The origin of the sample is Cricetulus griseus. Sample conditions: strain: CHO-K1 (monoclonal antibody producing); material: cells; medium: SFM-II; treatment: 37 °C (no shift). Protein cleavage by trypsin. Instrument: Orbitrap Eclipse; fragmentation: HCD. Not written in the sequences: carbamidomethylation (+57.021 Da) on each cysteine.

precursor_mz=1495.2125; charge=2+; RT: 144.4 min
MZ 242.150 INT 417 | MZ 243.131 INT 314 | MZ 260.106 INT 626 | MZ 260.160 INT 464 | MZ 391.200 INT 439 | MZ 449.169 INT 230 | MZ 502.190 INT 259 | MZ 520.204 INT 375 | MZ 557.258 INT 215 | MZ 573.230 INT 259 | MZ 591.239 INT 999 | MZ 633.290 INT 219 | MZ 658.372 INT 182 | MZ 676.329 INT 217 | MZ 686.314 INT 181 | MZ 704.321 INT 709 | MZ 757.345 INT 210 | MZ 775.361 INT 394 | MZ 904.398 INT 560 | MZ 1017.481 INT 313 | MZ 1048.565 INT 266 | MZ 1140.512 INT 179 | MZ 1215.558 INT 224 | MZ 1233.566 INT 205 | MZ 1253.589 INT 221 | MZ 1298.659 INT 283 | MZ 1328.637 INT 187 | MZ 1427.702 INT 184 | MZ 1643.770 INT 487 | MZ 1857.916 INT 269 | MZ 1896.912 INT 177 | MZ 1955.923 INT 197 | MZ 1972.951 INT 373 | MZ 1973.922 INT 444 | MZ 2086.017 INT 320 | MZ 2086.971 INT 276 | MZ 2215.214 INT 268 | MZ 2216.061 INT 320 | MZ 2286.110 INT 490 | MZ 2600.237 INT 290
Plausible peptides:
1) AAFDDAIAELDTLSEESYKDSTLIMQL - 99%
Modified residues: none
Molecular formula: C130H205N29O49S
Calculated monoisotopic mass: 2988.4162 Da
Mass error: -1.9 ppm
Share of listed intensity explained: 79%
Specificity: one end was not made by the enzyme
Matched peaks: y2-H2O 242.150; y2-NH3 243.131; MQ internal 260.106; y2 260.160; y3 391.200; AFDD internal 449.169; b5-H2O 502.190; b5 520.204; b6-H2O 573.230; b6 591.239; a7 676.329; b7-H2O 686.314; b7 704.321; b8-H2O 757.345; b8 775.361; b9 904.398; b10 1017.481; y9 1048.565; b12-H2O 1215.558; b12 1233.566; y11 1298.659; b13-H2O 1328.637; y12 1427.702; y14 1643.770; y16 1857.916; y17-NH3 1955.923; y17 1972.951; y18 2086.017; y20 2286.110